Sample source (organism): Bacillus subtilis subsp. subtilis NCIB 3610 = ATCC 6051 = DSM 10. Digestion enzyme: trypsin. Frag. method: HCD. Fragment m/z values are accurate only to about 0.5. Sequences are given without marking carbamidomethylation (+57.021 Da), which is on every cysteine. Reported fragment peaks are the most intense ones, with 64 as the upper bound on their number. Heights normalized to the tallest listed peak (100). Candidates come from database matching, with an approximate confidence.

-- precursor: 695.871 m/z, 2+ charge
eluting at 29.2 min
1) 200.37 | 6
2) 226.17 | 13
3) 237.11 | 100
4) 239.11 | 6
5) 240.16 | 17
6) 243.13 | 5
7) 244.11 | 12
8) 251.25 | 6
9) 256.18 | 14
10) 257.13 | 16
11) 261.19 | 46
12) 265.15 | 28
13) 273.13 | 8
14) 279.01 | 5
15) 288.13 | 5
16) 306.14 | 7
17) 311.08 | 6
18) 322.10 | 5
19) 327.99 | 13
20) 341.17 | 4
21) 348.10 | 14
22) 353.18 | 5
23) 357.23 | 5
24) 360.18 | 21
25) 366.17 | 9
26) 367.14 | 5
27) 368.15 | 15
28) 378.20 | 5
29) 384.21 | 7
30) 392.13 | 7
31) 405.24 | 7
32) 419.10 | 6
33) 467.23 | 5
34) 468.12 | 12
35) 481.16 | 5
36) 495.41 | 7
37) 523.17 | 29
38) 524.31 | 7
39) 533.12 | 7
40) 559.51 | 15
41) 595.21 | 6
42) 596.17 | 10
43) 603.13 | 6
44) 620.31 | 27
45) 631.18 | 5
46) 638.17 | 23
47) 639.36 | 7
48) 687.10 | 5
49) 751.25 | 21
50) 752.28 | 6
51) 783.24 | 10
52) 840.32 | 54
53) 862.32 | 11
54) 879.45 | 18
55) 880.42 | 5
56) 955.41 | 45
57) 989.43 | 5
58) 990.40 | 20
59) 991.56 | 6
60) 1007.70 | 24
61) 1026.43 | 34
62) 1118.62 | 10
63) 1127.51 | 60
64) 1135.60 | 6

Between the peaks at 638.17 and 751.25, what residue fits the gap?
The residue mass of leucine or isoleucine (L/I) is 113.08, which matches the gap of 113.08.

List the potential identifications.
AIAQQQLDYVNK 0.99

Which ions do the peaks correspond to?
243.13 is y2-H2O+, 244.11 is y2-NH3+, 256.18 is b3+, 261.19 is y2+, 360.18 is y3+, 366.17 is b4-H2O+, 384.21 is b4+, 523.17 is y4+, 524.31 is y4+ isotope, 559.51 is y9-H2O++, 620.31 is y5-H2O+, 638.17 is y5+, 639.36 is y5+ isotope, 751.25 is y6+, 752.28 is y6+ isotope, 862.32 is y7-NH3+, 879.45 is y7+, 880.42 is y7+ isotope, 989.43 is y8-H2O+, 990.40 is y8-NH3+, 991.56 is y8-NH3+ isotope, 1007.70 is y8+, 1118.62 is y9-NH3+, 1135.60 is y9+

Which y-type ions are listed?
y2, y3, y4, y5, y6, y7, y8 and y9.

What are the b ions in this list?
b3 and b4.